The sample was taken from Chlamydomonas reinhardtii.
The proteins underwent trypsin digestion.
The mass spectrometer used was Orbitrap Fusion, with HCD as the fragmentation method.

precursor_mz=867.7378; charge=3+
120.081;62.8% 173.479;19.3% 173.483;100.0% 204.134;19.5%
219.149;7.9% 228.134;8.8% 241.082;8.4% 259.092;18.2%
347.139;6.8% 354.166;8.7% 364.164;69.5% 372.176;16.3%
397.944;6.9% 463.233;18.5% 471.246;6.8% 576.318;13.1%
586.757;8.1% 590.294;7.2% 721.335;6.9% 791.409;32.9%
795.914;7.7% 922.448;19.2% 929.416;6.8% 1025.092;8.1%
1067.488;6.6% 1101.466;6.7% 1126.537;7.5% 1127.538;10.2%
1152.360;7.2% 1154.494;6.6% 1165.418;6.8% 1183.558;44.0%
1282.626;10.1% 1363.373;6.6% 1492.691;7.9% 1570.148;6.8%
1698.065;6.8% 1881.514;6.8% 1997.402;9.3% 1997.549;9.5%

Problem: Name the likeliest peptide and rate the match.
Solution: EELVDTNGAGDAFVGGFMSQLVC[Carbamidomethyl]GK (0.99)

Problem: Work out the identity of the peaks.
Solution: imm(F) (120.081) | y2 (204.134) | b2-H2O (241.082) | b2 (259.092) | y3-NH3 (347.139) | b3-H2O (354.166) | y3 (364.164) | b3 (372.176) | y4 (463.233) | b4 (471.246) | y5 (576.318) | y7 (791.409) | y8 (922.448) | b9 (929.416) | b11 (1101.466) | y10 (1126.537) | y10 13C (1127.538) | b12-H2O (1154.494) | y11 (1183.558) | y12 (1282.626)

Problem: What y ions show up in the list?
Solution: y2, y3, y4, y5, y7, y8, y10, y11 and y12.

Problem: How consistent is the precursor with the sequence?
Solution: From the calculated m/z, 867.7368, an error of +1.1 ppm follows.

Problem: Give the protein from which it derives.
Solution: Adenosine kinase (CHLRE_03g204601v5, A0A2K3DZ72), residues 205 to 229.